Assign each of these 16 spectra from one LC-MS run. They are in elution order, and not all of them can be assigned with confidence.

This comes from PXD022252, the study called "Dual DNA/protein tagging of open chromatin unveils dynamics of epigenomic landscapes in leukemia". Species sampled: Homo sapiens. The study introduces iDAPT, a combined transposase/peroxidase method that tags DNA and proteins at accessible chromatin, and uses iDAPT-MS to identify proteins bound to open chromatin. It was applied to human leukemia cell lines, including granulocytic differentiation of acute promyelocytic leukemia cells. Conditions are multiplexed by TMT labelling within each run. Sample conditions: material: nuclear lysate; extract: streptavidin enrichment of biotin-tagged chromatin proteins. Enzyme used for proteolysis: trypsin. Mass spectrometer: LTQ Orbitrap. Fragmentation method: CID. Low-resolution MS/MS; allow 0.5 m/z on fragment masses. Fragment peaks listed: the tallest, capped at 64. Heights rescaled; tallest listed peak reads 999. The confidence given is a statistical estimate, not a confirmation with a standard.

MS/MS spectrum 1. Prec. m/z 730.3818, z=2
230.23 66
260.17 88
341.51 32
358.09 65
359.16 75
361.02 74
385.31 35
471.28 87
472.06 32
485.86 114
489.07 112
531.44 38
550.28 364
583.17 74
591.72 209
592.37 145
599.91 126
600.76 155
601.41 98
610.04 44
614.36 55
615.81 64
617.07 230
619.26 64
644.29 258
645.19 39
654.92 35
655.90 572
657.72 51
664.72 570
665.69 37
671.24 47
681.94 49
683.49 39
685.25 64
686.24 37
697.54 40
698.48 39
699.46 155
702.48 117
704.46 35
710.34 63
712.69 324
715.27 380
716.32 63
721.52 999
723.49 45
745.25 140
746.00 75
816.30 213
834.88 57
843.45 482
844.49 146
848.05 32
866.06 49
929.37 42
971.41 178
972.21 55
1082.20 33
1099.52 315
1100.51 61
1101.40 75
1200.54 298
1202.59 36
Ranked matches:
  (+229.16)-EDGLAQQQTQL - near certain
Precursor mass error: -1.8 ppm
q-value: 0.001
Labelled peaks: p-H2O^2 721.52, b_6 843.45, b_5 715.27, b_8 1099.52, b_9 1200.54, b_4 644.29, y_5 617.07, y_7 816.30, b_7 971.41, b_6 isotope 844.49, y_6 745.25, y_4 489.07, y_2 260.17, b_1 359.16, y_10 1101.40, y_3 361.02, b_5 isotope 716.32, b_8 isotope 1100.51, y_8 929.37, b_4 isotope 645.19

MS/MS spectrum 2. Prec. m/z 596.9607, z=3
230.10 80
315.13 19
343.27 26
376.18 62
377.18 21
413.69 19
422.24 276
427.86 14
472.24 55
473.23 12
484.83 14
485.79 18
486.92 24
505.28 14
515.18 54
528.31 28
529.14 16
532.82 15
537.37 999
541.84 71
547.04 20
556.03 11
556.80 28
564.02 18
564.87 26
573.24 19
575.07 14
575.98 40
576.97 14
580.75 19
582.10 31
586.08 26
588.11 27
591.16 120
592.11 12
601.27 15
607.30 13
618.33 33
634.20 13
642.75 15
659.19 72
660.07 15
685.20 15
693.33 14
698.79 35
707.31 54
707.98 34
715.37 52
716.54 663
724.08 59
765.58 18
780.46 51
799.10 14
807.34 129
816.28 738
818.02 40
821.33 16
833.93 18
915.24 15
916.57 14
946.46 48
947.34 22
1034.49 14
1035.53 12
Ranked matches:
  (+229.16)-IEEDTENMAEK(+229.16) + a sodium ion in place of a proton (+21.982 Da) (site open) - very likely
Labelled peaks: y_7^2 537.37, p-H2O^3 591.16, y_9^2 659.19, b_7^2 541.84, y_1 376.18, b_2 472.24, y_4 707.31, y_7-H2O^2 528.31, b_1 343.27, y_6^2 486.92, y_1 isotope 377.18, b_2 isotope 473.23

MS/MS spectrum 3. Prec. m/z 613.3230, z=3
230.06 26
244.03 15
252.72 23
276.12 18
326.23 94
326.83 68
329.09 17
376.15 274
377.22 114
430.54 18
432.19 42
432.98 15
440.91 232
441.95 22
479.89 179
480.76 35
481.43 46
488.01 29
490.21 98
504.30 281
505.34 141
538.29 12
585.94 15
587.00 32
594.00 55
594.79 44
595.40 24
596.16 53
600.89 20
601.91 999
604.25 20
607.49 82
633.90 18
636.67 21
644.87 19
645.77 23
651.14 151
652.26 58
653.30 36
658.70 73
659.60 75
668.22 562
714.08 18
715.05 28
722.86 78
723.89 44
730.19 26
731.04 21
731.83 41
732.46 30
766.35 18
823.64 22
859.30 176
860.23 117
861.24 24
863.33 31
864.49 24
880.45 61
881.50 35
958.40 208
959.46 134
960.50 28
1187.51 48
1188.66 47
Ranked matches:
  (+229.16)-ELEEEVNN(+0.98)FQK(+229.16) - very likely
  (+229.16)-ELEEEVN(+0.98)NFQK(+229.16) - long shot
The site of the modification is ambiguous.
Precursor mass error: -2.1 ppm
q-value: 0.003
Labelled peaks under the best match: b_9^2 668.22, y_2 504.30, y_1 376.15, y_5^2 440.91, b_6 958.40, b_6^2 479.89, b_5 859.30, y_3 651.14, b_6 isotope 959.46, b_5 isotope 860.23, y_6^2 490.21, y_3^2 326.23, p-H2O^3 607.49, b_10-H2O^2 722.86, b_9-H2O^2 658.70, y_5 880.45, y_3 isotope 652.26, b_8 1187.51, y_5 isotope 881.50, y_5-NH3 863.33, b_4 730.19, y_2^2 252.72, y_4 766.35

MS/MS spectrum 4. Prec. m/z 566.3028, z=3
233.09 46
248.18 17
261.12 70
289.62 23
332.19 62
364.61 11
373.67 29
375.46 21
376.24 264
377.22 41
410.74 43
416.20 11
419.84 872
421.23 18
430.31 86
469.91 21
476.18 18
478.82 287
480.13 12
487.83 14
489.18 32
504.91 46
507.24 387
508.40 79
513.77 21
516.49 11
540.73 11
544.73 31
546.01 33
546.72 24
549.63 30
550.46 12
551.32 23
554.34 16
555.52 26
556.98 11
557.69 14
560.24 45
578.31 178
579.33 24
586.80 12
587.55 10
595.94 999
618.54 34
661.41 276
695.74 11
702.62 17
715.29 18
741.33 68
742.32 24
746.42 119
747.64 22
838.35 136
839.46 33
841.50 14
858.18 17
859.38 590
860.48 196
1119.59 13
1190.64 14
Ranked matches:
  (+229.16)-NGTEDLPYAMK(+229.16) - near certain
Precursor mass error: -2.5 ppm
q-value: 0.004
Labelled peaks: b_9^2 595.94, y_5^2 419.84, b_6 859.38, y_2 507.24, b_7^2 478.82, b_10^2 661.41, y_1 376.24, b_6 isotope 860.48, y_3 578.31, y_5 838.35, b_5 746.42, b_6^2 430.31, y_2 isotope 508.40, y_4 741.33, y_1 isotope 377.22, y_5 isotope 839.46, y_2-H2O 489.18, b_5^2 373.67, y_3 isotope 579.33, y_4 isotope 742.32, b_8-H2O^2 551.32, y_3^2 289.62

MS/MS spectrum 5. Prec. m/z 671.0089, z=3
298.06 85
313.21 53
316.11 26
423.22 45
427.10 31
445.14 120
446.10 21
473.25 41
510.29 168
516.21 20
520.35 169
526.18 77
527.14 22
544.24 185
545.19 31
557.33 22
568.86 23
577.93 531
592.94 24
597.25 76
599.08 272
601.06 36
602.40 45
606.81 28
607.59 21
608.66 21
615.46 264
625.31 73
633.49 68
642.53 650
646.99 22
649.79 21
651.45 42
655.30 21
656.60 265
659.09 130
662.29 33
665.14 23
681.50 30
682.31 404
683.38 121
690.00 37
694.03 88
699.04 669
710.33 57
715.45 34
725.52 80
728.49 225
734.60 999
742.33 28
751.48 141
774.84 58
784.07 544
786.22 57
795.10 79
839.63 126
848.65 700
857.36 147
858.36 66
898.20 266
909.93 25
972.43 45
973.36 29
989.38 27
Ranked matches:
  DTVEVALEDK(+229.16)GDSTFR - near certain
Precursor mass error: -3.0 ppm
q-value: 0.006
Labelled peaks: y_11^2 734.60, y_13^2 848.65, y_10^2 699.04, y_9^2 642.53, y_12^2 784.07, y_8^2 577.93, y_6 682.31, y_14^3 599.08, y_14^2 898.20, b_10-H2O^2 656.60, b_7 728.49, b_5 544.24, y_7^2 520.35, y_4 510.29, b_8 857.36, b_12^2 751.48, y_13-H2O^2 839.63, y_6 isotope 683.38, b_4 445.14, b_11^2 694.03, b_3-H2O 298.06, y_11-H2O^2 725.52, b_6-H2O 597.25, y_5 625.31, b_8 isotope 858.36, b_7-H2O 710.33, b_9 972.43, y_3 423.22, b_5 isotope 545.19, b_9 isotope 973.36, b_3 316.11, b_4 isotope 446.10

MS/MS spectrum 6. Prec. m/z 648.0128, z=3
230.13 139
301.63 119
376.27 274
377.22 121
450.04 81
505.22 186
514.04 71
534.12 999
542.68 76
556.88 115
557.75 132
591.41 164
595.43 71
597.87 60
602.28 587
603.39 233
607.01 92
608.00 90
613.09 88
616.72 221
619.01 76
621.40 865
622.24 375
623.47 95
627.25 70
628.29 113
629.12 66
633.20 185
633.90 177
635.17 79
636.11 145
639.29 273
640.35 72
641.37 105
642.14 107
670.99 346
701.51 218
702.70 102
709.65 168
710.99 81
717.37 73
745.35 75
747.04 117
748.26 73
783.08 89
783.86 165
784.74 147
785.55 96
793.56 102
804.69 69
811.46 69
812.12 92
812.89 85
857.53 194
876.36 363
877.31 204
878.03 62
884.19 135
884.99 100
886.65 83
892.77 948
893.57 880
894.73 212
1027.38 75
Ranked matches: unassigned

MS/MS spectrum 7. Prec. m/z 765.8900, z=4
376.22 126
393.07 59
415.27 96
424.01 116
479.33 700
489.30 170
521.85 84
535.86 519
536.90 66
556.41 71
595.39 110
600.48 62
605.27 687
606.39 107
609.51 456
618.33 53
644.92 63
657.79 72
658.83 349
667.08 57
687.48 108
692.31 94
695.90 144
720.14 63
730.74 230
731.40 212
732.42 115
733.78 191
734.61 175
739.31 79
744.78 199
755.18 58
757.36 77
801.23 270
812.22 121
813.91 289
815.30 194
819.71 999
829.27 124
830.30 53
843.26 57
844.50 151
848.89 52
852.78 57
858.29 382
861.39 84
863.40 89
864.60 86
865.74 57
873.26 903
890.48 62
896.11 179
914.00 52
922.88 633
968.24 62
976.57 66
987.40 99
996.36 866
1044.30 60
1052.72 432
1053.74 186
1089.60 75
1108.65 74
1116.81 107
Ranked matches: unassigned

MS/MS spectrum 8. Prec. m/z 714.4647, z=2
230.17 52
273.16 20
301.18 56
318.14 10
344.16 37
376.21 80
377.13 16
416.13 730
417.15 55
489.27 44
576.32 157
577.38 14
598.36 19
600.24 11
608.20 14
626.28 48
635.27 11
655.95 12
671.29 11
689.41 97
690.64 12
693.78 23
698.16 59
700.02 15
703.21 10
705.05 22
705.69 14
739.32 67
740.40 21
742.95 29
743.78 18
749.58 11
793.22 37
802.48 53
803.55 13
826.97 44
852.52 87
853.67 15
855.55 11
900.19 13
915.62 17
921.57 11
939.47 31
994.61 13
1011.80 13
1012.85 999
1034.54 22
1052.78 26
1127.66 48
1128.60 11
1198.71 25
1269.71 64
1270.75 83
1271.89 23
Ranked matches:
  (+229.16)-ADPILISLK(+229.16) - near certain
Precursor mass error: -1.2 ppm
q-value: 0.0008
Labelled peaks: y_7 1012.85, b_2 416.13, y_3 576.32, y_4 689.41, b_6 852.52, y_1 376.21, b_5 739.32, b_1 301.18, b_2 isotope 417.15, y_5 802.48, b_4 626.28, y_8 1127.66, y_2 489.27, b_7 939.47, b_8 1052.78, b_8-H2O 1034.54, b_5 isotope 740.40, a_1 273.16, y_1 isotope 377.13, b_6 isotope 853.67, y_3 isotope 577.38, y_5 isotope 803.55, y_8 isotope 1128.60

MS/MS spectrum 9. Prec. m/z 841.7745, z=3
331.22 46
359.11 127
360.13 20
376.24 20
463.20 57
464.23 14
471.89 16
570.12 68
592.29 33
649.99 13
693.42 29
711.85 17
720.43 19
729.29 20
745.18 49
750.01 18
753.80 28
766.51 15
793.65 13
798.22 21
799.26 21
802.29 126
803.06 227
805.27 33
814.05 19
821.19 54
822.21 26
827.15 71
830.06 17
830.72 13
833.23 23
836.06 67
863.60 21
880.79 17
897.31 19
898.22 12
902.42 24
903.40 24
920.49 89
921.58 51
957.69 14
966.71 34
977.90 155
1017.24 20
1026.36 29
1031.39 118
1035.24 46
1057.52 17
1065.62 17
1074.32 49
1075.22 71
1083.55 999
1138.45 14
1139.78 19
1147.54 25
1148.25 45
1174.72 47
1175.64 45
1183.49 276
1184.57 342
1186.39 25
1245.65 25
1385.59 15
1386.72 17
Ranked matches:
  (+229.16)-EPNPMVQLSIQDVTQESK(+229.16), carrying a sodium ion in place of a proton (+21.982 Da) at an undetermined site - very likely
Labelled peaks: y_17^2 1083.55, y_15^2 977.90, b_1 359.11, b_12^2 802.29, b_16^2 1031.39, y_6 920.49, b_3 570.12, y_2 463.20, y_5 821.19, y_6 isotope 921.58, a_1 331.22, y_3 592.29, y_10^2 693.42, y_5 isotope 822.21, b_5 798.22, y_13^2 863.60, b_1 isotope 360.13, y_10 1385.59, y_2 isotope 464.23

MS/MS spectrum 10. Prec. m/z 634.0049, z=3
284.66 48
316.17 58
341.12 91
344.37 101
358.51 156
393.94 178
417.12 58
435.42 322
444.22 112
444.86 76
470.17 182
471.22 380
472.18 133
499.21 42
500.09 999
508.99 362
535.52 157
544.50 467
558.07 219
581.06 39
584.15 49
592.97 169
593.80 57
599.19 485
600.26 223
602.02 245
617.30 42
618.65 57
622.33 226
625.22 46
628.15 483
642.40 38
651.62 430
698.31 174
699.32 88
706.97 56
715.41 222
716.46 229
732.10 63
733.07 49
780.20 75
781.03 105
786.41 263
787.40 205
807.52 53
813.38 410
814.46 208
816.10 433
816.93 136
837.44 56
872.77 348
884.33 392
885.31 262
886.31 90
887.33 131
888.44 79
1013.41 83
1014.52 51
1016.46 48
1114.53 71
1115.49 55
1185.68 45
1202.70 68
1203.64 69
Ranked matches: not identified

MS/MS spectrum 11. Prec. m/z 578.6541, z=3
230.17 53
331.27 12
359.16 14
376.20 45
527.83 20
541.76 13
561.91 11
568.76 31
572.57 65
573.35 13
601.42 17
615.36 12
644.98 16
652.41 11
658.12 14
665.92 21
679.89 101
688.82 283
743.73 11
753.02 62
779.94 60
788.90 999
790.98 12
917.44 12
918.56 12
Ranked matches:
  (+229.16)-ESVLMLASFEK(+229.16) with a sodium ion in place of a proton (+21.982 Da); the site is not settled - long shot
Labelled peaks: y_10^2 688.82, b_10^2 679.89, p-H2O^3 572.57, y_1 376.20

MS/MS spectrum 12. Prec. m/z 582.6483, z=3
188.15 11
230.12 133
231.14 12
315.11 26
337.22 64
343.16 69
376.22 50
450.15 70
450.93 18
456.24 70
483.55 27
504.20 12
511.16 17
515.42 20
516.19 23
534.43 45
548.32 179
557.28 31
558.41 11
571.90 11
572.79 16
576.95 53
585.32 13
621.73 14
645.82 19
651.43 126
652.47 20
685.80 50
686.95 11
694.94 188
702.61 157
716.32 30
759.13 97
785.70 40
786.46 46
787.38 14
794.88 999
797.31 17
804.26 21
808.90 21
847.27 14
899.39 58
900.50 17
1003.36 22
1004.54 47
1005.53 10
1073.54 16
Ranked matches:
  (+229.16)-IIEMMPEFQK(+229.16), carrying a sodium ion in place of a proton (+21.982 Da) at an undetermined site - very likely
Labelled peaks: b_7^2 548.32, y_9^2 702.61, y_3 651.43, y_5^2 450.15, b_2 456.24, b_1 343.16, y_5 899.39, b_9^2 685.80, y_1 376.22, a_3 557.28, b_4 716.32, a_1 315.11, y_6^2 516.19, y_3 isotope 652.47, y_5 isotope 900.50, b_3 585.32

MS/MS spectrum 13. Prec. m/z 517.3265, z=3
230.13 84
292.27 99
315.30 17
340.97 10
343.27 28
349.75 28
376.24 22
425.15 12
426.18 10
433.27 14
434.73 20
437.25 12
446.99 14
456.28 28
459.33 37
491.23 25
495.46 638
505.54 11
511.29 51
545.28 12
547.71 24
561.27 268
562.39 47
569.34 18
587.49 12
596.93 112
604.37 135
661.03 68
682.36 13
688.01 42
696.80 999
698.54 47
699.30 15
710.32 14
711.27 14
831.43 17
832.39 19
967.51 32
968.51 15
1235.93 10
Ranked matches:
  (+229.16)-ILILGLDGAGK(+229.16) + a sodium ion in place of a proton (+21.982 Da) (site open) - very likely
Labelled peaks: b_7^2 495.46, y_4 561.27, y_10^2 604.37, p-H2O^3 511.29, y_4 isotope 562.39, b_1 343.27, b_2 456.28, y_5^2 349.75, y_8^2 491.23, y_9^2 547.71, y_1 376.24, b_3 569.34, y_2 433.27

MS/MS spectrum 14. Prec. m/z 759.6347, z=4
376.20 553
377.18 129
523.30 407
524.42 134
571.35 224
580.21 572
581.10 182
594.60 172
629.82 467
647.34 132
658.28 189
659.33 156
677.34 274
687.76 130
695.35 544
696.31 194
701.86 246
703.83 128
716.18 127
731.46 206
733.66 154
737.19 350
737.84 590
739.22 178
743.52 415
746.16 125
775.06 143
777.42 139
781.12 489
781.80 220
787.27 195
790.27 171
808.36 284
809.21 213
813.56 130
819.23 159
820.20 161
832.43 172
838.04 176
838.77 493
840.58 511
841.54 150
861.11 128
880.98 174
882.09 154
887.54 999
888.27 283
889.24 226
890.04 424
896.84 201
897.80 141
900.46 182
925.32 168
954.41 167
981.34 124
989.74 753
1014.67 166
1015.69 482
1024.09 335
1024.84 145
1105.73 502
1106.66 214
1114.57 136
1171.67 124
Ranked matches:
  (+229.16)-VELSEIN(+0.98)GDAGSNYINASYIDGFK(+229.16) - very likely
Precursor mass error: -2.6 ppm
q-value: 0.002
Labelled peaks: b_17^2 989.74, y_3 580.21, y_1 376.20, y_4 695.35, b_14^2 840.58, b_19-H2O^2 1105.73, y_2 523.30, b_18-H2O^2 1024.09, y_5 808.36, y_4-H2O 677.34, b_12^2 701.86, b_3 571.35, b_15^2 896.84, y_4 isotope 696.31, y_3 isotope 581.10, b_6 900.46, b_16^2 or y_6-NH3 954.41, b_19^2 1114.57, y_2 isotope 524.42, y_1 isotope 377.18, y_13^2 861.11

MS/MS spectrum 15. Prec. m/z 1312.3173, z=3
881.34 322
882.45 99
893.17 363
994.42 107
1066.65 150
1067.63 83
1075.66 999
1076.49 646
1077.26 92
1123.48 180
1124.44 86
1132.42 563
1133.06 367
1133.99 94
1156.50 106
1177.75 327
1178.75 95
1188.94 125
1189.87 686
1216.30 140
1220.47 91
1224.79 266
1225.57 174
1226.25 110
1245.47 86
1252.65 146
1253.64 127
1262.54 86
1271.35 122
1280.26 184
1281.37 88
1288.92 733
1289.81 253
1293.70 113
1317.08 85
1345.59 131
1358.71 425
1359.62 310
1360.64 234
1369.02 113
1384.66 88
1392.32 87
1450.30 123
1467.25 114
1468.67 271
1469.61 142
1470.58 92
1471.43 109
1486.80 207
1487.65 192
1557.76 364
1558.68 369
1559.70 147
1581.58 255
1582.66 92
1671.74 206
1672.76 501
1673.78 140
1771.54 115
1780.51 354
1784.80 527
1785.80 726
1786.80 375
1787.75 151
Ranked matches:
  (+229.16)-SAGTVELDDQIQAN(+0.98)LPDEQVLSEEEIDENFK(+229.16) - toss-up
  (+229.16)-SAGTVELDDQIQ(+0.98)ANLPDEQVLSEEEIDENFK(+229.16) - long shot
  (+229.16)-SAGTVELDDQIQANLPDEQ(+0.98)VLSEEEIDENFK(+229.16) - long shot
  (+229.16)-SAGTVELDDQIQANLPDEQVLSEEEIDENFK(+229.16) selected as M+1 - long shot
Labelled peaks under the best match: y_16^2 1075.66, y_20^2 1288.92, b_15 1785.80, y_18^2 1189.87, y_17^2 1132.42, b_14 1672.76, b_11 1358.71, b_15 isotope 1786.80, b_13 isotope 1558.68, b_13 1557.76, b_15^2 893.17, b_30^2 1780.51, b_20^2 1177.75, y_5 881.34, b_11 isotope 1359.62, y_10 1468.67, y_11 or y_25^2 1581.58, b_12 1486.80, b_12 isotope 1487.65, y_7 1123.48, y_8 1252.65, y_10 isotope 1469.61, b_14 isotope 1673.78, y_21^2 1345.59, y_8 isotope 1253.64, b_30-H2O^2 1771.54, y_23^2 1467.25, b_25^2 1471.43, y_6 994.42, y_5 isotope 882.45, b_10 1245.47, y_7 isotope 1124.44

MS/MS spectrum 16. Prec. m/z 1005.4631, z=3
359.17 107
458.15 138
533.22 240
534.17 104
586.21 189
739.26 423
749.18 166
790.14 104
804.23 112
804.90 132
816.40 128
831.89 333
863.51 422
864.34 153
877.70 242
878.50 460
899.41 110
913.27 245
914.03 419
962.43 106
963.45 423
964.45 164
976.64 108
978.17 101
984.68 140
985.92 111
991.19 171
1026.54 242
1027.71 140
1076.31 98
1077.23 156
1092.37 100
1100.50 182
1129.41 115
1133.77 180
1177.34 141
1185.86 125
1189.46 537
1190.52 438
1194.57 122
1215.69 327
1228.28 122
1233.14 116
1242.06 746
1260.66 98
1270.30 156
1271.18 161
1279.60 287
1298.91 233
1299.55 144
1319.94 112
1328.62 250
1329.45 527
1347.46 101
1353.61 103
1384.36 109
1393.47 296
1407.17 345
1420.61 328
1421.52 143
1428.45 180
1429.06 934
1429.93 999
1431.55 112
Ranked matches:
  (+229.16)-EVQYNPTYETMFAPEFGPENPFR + a sodium ion in place of a proton (+21.982 Da) (site open) - very likely
Labelled peaks: y_10 1189.46, y_10 isotope 1190.52, y_8 963.45, b_5 863.51, b_22^2 1420.61, y_22^2 1328.62, b_13^2 913.27, b_12^2 877.70, b_15^2 1026.54, y_4 533.22, b_20^2 1298.91, b_3 586.21, y_19^2 1133.77, b_4 749.18, y_8 isotope 964.45, b_5 isotope 864.34, b_18^2 1177.34, b_2 458.15, y_7 816.40, b_11^2 804.23, b_1 359.17, y_4 isotope 534.17, b_21^2 or a_9 1347.46, y_9 1092.37, y_11 1260.66, y_18^2 1076.31